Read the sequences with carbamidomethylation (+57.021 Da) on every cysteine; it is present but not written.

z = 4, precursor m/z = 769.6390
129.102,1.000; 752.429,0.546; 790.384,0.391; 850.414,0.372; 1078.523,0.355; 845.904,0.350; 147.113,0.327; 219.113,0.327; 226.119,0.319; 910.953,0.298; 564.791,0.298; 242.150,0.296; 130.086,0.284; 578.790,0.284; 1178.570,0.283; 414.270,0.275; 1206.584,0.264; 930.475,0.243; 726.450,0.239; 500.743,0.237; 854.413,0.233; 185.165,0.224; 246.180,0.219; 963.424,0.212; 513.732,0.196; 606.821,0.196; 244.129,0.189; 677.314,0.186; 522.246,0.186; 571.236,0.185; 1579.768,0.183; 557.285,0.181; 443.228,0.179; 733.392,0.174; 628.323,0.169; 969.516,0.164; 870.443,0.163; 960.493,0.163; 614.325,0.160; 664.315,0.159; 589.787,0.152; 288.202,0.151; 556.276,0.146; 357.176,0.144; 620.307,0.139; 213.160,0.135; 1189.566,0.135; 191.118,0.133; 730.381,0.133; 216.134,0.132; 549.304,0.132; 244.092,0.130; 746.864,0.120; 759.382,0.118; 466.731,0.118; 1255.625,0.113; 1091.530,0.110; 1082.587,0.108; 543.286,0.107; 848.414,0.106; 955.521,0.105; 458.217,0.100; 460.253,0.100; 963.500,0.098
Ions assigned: 147.113 (y1 +K) | 246.180 (y2 +V) | 620.307 (y5 +ENM) | 733.392 (y6 +I) | 848.414 (y7 +D) | 1091.530 (y9 +KD) | 1178.570 (y10 +S) | 589.787 (y10(2+)) | 746.864 (y14(2+)) | 1579.768 (y15 +S) | 790.384 (y15(2+)) | 854.413 (y16(2+) +Q) | 910.953 (y17(2+) +I) | 960.493 (y18(2+) +V) | 930.475 (y26(3+)) | 458.217 (b8(2+)) | 522.246 (b9(2+) +Q) | 578.790 (b10(2+) +I) | 1255.625 (b11 +V) | 628.323 (b11(2+)) | 129.102 (y1-H2O) | 130.086 (y1-NH3) | 845.904 (y16-NH3(2+)) | 513.732 (b9-NH3(2+)) | 357.176 (internal IEN)
Call: [Carbamyl]-DKGTGREQQIVIQSSGGLSKDDIENMVK (prob. 0.99)
PTMs: carbamylation on the N-terminus; Monoisotopic mass: 3074.5302 Da; Matched intensity: 44%; Observed mass: 3074.527 Da

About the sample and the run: Sample species: Homo sapiens. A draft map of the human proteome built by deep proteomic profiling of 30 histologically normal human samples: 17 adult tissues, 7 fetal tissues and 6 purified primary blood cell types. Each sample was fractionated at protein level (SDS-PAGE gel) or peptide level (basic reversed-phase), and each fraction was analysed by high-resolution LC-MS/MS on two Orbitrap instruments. Experimental condition: clinical group: histologically normal; time: fetal; material: testis; extract: basic reversed-phase peptide fractionation; method: basic reversed-phase fractionation, LTQ Orbitrap Elite; fraction: 01. Digestion was done with trypsin. The data were collected using HCD fragmentation.